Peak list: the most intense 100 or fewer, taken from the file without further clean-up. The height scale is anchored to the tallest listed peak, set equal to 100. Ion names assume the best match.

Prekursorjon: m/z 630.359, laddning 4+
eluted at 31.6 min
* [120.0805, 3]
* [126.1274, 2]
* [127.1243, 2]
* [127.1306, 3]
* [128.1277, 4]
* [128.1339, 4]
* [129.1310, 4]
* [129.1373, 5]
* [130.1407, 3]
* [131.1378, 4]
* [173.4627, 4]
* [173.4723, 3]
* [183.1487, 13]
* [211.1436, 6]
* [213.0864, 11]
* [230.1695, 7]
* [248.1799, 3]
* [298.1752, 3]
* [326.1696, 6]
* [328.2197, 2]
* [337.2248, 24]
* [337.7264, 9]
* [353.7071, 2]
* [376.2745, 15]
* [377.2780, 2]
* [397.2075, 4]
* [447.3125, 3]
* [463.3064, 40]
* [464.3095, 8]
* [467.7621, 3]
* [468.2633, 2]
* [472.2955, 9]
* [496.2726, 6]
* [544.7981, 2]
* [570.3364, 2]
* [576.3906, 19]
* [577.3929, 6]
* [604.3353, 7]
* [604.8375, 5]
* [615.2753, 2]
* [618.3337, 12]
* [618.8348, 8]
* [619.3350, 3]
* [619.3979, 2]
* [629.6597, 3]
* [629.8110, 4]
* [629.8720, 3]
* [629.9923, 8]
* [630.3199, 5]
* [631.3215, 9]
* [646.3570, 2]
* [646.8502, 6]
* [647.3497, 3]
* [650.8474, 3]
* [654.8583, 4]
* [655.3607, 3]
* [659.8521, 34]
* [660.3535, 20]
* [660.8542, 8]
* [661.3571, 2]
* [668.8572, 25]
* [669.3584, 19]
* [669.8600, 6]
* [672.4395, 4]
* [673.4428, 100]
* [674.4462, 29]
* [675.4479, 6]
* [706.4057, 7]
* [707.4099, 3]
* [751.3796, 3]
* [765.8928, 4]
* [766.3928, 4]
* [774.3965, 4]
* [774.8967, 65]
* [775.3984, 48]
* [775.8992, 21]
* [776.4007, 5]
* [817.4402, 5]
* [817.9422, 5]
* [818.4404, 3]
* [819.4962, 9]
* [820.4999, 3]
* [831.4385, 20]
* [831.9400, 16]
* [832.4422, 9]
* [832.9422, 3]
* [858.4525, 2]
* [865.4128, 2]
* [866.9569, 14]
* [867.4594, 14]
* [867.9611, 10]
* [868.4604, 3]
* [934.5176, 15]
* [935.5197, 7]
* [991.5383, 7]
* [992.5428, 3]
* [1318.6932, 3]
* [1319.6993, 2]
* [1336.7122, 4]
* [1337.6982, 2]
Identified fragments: 376.27 is y(1) +K[+229.1629] | 463.31 is y(2) +S | 576.39 is y(3) +L | 673.44 is y(4) +P | 337.22 is y(4)^2 | 472.30 is b(2) +[+229.1629]-LE | 706.41 is b(4) +PH | 353.71 is b(4)^2 | 819.50 is b(5) +L | 934.52 is b(6) +N[+0.9840] | 467.76 is b(6)^2 | 991.54 is b(7) +G | 496.27 is b(7)^2 | 544.80 is b(8)^2 +P | 618.33 is b(9)^2 +F | 1336.71 is b(10) +T | 668.86 is b(10)^2 | 774.90 is b(12)^2 +PD | 831.44 is b(13)^2 +L | 866.96 is b(14)^2 +A | 328.22 is y(4)-18^2 | 1318.69 is b(10)-18 | 659.85 is b(10)-18^2 | 765.89 is b(12)-18^2 | 183.15 is int IP-28 | 211.14 is int IP | 213.09 is int PD | 298.18 is int PLS | 326.17 is int PDL | 397.21 is int PDLA | 120.08 is imm. F | 230.17 is tag ion | 126.13 is reporter | 127.12 is reporter | 127.13 is reporter | 128.13 is reporter | 128.13 is reporter | 129.13 is reporter | 129.14 is reporter | 130.14 is reporter | 131.14 is reporter | 337.73 is y(4)^2 isotope | 377.28 is y(1) isotope | 464.31 is y(2) isotope | 468.26 is b(6)^2 isotope | 577.39 is y(3) isotope | 618.83 is b(9)^2 isotope | 619.34 is b(9)^2 2nd isotope | 660.35 is b(10)-18^2 isotope | 660.85 is b(10)-18^2 2nd isotope | 661.36 is b(10)-18^2 3rd isotope | 669.36 is b(10)^2 isotope | 669.86 is b(10)^2 2nd isotope | 674.45 is y(4) isotope | 675.45 is y(4) 2nd isotope | 707.41 is b(4) isotope | 766.39 is b(12)-18^2 isotope | 775.40 is b(12)^2 isotope | 775.90 is b(12)^2 2nd isotope | 776.40 is b(12)^2 3rd isotope | 820.50 is b(5) isotope | 831.94 is b(13)^2 isotope | 832.44 is b(13)^2 2nd isotope | 832.94 is b(13)^2 3rd isotope | 867.46 is b(14)^2 isotope | 867.96 is b(14)^2 2nd isotope | 868.46 is b(14)^2 3rd isotope | 935.52 is b(6) isotope | 992.54 is b(7) isotope | 1319.70 is b(10)-18 isotope
Suggested sequence: [+229.1629]-LEPHLN[+0.9840]GPFTPDLAIPLSK[+229.1629], very high
Formula: C112[13C]8H190N24[15N]2O32; Share of listed intensity explained: 88%; Bonds covered: 15 of 18; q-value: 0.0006; Protein: Aconitate hydratase, mitochondrial (CTHT_0062780, G0SE79); Order not shown by the fragments: L1-E2, P3-H4, P11-D12

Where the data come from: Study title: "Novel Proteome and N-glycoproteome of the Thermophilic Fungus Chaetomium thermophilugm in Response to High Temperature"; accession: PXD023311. The analysed material came from Thermochaetoides thermophila. For digestion, trypsin was used. Tandem mass spectra were obtained on Q Exactive Plus by means of HCD fragmentation.